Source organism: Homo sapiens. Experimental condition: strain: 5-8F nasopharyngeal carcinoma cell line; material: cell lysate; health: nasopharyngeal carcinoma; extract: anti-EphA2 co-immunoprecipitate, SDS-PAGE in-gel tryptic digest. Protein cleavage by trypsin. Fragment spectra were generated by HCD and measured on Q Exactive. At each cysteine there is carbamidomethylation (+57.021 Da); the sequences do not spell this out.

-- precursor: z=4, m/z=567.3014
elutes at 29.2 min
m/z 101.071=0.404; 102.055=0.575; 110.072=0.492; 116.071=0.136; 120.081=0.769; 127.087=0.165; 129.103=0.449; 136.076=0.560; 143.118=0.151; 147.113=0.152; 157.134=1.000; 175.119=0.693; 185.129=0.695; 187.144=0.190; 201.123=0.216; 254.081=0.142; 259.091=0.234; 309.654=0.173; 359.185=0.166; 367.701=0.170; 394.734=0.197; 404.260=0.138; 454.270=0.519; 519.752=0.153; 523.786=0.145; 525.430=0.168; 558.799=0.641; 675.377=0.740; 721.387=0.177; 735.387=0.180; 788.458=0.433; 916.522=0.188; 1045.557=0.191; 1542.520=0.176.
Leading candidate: QKHSQAVEELAEQLE[Methyl]QTKR (40%)
Precursor neutral mass: 2265.176 Da
Interpreted peaks:
m/z 101.071=0.404 [a1]; 102.055=0.575 [Imm-E]; 110.072=0.492 [Imm-H]; 116.071=0.136 [unknown]; 120.081=0.769 [b2-H2O²⁺]; 127.087=0.165 [unknown]; 129.103=0.449 [unknown]; 136.076=0.560 [unknown]; 143.118=0.151 [unknown]; 147.113=0.152 [unknown]; 157.134=1.000 [int LA-CO]; 175.119=0.693 [y1]; 185.129=0.695 [int LA]; 187.144=0.190 [unknown]; 201.123=0.216 [unknown]; 254.081=0.142 [unknown]; 259.091=0.234 [int EE]; 309.654=0.173 [unknown]; 359.185=0.166 [unknown]; 367.701=0.170 [unknown]; 394.734=0.197 [y6²⁺]; 404.260=0.138 [y3]; 454.270=0.519 [unknown]; 519.752=0.153 [unknown]; 523.786=0.145 [unknown]; 525.430=0.168 [unknown]; 558.799=0.641 [y9²⁺]; 675.377=0.740 [y5]; 721.387=0.177 [unknown]; 735.387=0.180 [y12-H2O²⁺]; 788.458=0.433 [y6]; 916.522=0.188 [y7]; 1045.557=0.191 [y8]; 1542.520=0.176 [unknown].